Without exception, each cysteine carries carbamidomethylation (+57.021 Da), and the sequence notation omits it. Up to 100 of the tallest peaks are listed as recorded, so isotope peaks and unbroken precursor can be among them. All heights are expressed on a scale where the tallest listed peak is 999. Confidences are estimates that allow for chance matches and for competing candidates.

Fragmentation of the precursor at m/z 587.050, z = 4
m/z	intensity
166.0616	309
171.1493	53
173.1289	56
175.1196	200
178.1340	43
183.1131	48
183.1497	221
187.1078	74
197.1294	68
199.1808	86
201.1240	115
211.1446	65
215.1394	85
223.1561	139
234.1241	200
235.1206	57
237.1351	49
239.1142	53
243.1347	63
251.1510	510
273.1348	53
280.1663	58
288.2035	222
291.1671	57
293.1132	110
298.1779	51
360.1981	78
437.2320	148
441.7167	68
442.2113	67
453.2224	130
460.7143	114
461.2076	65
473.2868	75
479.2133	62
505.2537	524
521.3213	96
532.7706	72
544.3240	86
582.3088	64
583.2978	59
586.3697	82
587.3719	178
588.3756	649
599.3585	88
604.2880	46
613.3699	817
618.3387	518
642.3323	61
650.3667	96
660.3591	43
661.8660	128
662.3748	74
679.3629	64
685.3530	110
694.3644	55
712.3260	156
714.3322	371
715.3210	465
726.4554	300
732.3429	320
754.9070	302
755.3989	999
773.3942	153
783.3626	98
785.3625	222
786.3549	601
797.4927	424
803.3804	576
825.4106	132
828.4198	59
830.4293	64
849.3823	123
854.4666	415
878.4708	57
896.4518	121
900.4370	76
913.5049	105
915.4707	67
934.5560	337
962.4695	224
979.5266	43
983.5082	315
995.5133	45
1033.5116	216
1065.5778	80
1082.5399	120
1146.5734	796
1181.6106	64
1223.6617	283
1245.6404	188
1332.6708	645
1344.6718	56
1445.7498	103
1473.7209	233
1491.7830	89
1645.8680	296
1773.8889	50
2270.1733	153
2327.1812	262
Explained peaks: y1 +R 175.1196 | y4 +GSW 505.2537 | y5 +L 618.3387 | y6 +H 755.3989 | y7 +V 854.4666 | y8 +E 983.5082 | y9 +Y 1146.5734 | y10 +V 1245.6404 | y11 +S 1332.6708 | y12 +I 1445.7498 | b6 732.3429 | b7 +A 803.3804 | b8 +P 900.4370 | b4-17 453.2224 | b6-18 714.3322 | b6-17 715.3210 | b7-17 786.3549 | b8-18^2+ 441.7167 | b8-17^2+ 442.2113 | b9-18 995.5133 | b10-18 1082.5399 | b11-18 1181.6106 | b12-18 1344.6718 | b13-18 1473.7209 | int. IS-28 173.1289 | int. IS-18 183.1131 | int. PI-28 183.1497 | int. SV 187.1078 | int. IS 201.1240 | int. PI 211.1446 | int. HL-28 223.1561 | int. VH 237.1351 | int. HL 251.1510 | int. PIS-18 280.1663 | int. YE 293.1132 | int. PIS 298.1779 | int. SVYE 479.2133
Interpretation: QANRFDAPISVYEVHLGSWR - high
Modifications: none
Theoretical neutral mass: 2344.1713 Da
Cleavages seen: 12 of 19
Measured neutral mass: 2344.171 Da
Order taken from the database: Q1-D6, G17-W19

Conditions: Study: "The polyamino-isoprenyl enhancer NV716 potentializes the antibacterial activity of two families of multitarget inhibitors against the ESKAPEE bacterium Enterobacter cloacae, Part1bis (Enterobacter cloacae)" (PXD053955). The specimen is from Enterobacter cloacae. Experimental condition: strain: ATCC 23355; material: cell lysate; extract: streptavidin enrichment of click-labelled proteins. enzyme=trypsin. Analysis was carried out on Q Exactive Plus. Fragment peaks have been charge-reduced to 1+ wherever their charge could be determined.